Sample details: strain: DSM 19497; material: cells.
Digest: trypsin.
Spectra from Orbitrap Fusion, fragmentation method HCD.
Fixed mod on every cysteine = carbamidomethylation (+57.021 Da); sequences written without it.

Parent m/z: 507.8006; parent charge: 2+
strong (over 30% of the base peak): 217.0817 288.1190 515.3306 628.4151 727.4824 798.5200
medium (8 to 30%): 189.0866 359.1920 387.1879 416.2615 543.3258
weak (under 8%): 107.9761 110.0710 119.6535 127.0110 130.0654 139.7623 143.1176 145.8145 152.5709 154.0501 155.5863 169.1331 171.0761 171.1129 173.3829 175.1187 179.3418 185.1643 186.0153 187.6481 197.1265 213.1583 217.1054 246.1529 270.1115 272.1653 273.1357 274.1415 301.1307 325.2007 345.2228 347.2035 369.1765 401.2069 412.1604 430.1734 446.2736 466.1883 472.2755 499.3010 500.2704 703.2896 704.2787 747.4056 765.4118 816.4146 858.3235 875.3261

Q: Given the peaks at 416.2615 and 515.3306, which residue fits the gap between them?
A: Observed difference: 99.0691. Matching residue: valine (V). Residue mass: 99.0684.

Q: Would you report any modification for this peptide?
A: No modifications to list.

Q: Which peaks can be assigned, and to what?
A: 175.1187 y1 +R | 345.2228 y3 +AV | 416.2615 y4 +A | 515.3306 y5 +V | 628.4151 y6 +I | 727.4824 y7 +V | 798.5200 y8 +A | 217.0817 b2 +SE | 288.1190 b3 +A | 387.1879 b4 +V | 500.2704 b5 +I | 270.1115 b3-H2O | 369.1765 b4-H2O | 189.0866 a2 | 359.1920 a4 | 472.2755 a5 | 143.1176 internal AV-CO | 171.1129 internal AV | 185.1643 internal VI-CO | 213.1583 internal VI

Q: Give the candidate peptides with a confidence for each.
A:
- SEAVIVAAVR: 99%

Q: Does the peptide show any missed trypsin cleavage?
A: No.